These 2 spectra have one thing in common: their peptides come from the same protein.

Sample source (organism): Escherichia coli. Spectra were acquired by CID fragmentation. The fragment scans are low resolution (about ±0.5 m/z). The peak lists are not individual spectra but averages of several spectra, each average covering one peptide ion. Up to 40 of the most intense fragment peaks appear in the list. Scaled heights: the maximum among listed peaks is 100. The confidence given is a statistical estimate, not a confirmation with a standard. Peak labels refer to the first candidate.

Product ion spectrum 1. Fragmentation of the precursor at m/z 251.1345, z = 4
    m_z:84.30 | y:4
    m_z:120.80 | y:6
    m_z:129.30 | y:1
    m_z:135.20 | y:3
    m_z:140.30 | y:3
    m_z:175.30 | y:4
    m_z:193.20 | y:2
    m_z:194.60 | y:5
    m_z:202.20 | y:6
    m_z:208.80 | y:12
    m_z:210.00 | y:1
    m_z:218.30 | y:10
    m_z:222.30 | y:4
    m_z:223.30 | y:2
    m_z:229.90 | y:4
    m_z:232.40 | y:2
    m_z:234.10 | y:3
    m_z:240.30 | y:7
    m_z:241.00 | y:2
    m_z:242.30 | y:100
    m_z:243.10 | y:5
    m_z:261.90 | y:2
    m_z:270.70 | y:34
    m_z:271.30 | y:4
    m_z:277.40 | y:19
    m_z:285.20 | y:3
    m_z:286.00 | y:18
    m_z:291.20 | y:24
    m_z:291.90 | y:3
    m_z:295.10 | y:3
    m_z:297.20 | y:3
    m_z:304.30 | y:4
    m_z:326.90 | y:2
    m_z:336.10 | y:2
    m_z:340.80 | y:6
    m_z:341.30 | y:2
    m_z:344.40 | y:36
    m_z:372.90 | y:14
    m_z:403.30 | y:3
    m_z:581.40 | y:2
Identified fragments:
344.40: y5(2+)
270.70: y4(2+)
291.20: b5-18(2+)
372.90: y6(2+)
304.30: y2
297.20: b3-18
403.30: y3
Call: EKGFHVER - secure, 99%

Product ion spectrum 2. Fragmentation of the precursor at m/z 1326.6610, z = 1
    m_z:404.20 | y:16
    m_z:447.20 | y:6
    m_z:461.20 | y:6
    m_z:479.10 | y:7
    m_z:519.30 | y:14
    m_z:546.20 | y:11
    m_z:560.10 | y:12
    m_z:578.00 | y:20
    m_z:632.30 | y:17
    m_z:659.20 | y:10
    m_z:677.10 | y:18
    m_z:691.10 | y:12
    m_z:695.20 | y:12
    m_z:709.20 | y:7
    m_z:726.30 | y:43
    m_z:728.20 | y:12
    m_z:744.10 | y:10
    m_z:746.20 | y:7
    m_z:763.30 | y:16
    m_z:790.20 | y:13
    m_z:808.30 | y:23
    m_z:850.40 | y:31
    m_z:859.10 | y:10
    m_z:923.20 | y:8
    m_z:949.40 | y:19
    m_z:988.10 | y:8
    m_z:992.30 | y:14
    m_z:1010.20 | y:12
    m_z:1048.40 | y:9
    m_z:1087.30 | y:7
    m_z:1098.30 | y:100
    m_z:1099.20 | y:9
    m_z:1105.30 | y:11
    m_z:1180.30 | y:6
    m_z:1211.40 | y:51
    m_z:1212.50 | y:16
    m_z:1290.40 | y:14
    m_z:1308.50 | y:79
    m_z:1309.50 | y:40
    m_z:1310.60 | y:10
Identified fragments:
1308.50: precursor-18
1211.40: y11
850.40: y8
808.30: b7
949.40: y9
632.30: y6
1212.50: y11 M+1
404.20: y4
763.30: y7
992.30: b9-18
519.30: y5
790.20: b7-18
695.20: b6
1048.40: y10
923.20: b8
Call: DYVVSMLDSLGK - secure, 99%

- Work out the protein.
  Cytosol non-specific dipeptidase (pepD, P15288).

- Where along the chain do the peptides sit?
  EKGFHVER (42-49), DYVVSMLDSLGK (373-384).

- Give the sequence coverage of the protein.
  Sequence coverage: 20/485 residues, 4%.